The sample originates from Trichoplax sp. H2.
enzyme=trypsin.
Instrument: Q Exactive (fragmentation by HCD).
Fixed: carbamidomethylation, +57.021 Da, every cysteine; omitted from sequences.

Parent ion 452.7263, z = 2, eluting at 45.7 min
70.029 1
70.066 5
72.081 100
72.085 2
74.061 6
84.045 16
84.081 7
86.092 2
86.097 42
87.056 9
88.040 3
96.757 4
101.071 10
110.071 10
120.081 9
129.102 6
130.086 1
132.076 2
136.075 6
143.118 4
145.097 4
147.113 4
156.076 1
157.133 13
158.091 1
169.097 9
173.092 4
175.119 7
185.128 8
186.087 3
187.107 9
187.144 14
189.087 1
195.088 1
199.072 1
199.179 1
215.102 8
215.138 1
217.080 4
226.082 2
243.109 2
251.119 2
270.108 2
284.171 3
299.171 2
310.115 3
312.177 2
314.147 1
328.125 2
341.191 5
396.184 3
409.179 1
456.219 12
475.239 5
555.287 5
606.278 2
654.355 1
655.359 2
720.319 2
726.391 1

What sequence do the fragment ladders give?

The precursor's neutral mass is 903.438 Da, given m/z 452.7263 and charge 2+.

y series, C-terminal residue first, counted from water plus a proton (19.018):
y1 175.119: +156.101 = R
y2 312.177: +137.058 = H
y3 475.239: +163.062 = Y
y4 606.278: +131.039 = M
y5 720.319: +114.041 = N
Remainder from the last y ion to MH+: 184.13 = a gap consistent with A + L/I

b series, reading in from the N-terminus, initial value a proton (1.007):
b2 185.128: +184.121 = a gap consistent with A + L/I
b3 299.171: +114.043 = N

Sequence with mass gaps: {184.121}NMYHR.

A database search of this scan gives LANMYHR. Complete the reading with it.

LA weighs 184.121, for the gap of 184.121.
Calculated mass 903.439 Da; observed 903.438 Da.

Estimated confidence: very strong, 99%
Fragment matches: 86.097 = imm. L/I; 87.056 = imm. N; 110.071 = imm. H; 136.075 = imm. Y; 157.133 = a2; 158.091 = y1-NH3; 175.119 = y1; 185.128 = b2; 299.171 = b3; 312.177 = y2; 396.184 = y6++; 475.239 = y3; 606.278 = y4; 720.319 = y5